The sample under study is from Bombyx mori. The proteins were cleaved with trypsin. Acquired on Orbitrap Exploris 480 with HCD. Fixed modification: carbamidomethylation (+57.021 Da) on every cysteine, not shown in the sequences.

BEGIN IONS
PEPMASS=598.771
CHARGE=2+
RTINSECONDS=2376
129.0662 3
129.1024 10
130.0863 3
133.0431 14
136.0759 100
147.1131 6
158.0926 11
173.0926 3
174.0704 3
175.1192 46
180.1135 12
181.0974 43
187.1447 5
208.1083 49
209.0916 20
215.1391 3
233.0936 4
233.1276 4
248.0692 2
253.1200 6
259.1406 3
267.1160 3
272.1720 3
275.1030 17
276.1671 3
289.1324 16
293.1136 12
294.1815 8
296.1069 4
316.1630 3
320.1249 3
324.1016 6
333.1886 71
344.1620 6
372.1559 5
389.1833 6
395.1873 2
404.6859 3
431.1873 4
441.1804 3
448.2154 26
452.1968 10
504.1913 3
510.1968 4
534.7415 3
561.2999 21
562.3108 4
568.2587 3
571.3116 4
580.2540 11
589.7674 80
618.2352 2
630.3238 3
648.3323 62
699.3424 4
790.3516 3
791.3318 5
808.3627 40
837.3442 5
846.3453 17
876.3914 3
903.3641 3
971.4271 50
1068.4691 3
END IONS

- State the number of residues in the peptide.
  10 amino acid residues.

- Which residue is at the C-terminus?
  Arginine, written R.

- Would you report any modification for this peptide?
  No, none.

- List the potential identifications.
  QPYCSIDGTR
P(correct): 0.99

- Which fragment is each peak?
  136.0759 imm Y
589.7674 prec-H2O(2+)
333.1886 y3
648.3323 y6
971.4271 y8
208.1083 b2-H2O
175.1192 y1
808.3627 y7
448.2154 y4
561.2999 y5
209.0916 b2-NH3
846.3453 b7-H2O
133.0431 imm C(cam)
158.0926 y1-NH3
389.1833 b3
324.1016 internal-YC
372.1559 b3-NH3
791.3318 y7-NH3
296.1069 internal-YC-CO
431.1873 y4-NH3
316.1630 y3-NH3
404.6859 y7(2+)
630.3238 y6-H2O
276.1671 y2
790.3516 y7-H2O
259.1406 y2-NH3
903.3641 b8-H2O
534.7415 y9(2+)
248.0692 internal-CS
618.2352 b5-H2O

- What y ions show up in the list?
  y1, y2, y3, y4, y5, y6, y7, y8 and y9.

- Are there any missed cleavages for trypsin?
  Missed sites: 0.